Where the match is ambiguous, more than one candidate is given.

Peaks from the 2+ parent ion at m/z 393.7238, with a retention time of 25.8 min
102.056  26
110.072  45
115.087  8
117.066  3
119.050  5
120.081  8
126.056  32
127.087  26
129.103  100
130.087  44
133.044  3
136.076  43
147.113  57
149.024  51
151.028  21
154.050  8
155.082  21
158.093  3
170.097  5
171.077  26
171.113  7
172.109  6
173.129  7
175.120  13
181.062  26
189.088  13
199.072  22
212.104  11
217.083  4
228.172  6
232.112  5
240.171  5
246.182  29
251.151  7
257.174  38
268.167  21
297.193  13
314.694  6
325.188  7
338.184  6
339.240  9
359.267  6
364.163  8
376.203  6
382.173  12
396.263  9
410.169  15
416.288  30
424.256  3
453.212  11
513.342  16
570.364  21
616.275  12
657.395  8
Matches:
* ESGPGLVK, probability 0.99
Mods: none
Chemical formula: C34H59N9O12
Matched intensity: 50%
Precursor neutral mass: 785.433 Da
Labelled peaks: 102.056 (a1) | 129.103 (y1-H2O) | 130.087 (y1-NH3) | 147.113 (y1) | 189.088 (a2) | 199.072 (b2-H2O) | 212.104 (internal GPG) | 217.083 (b2) | 228.172 (y2-H2O) | 246.182 (y2) | 257.174 (y5 2+) | 268.167 (internal PGL) | 325.188 (internal GPGL) | 359.267 (y3) | 410.169 (b5-H2O) | 416.288 (y4) | 513.342 (y5) | 570.364 (y6) | 657.395 (y7)

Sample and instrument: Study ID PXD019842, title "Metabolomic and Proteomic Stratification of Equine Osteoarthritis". Biological source: Equus caballus. Sample conditions: material: synovial fluid; extract: ProteoMiner depleted. The proteins had been digested by trypsin. Instrument: Q Exactive.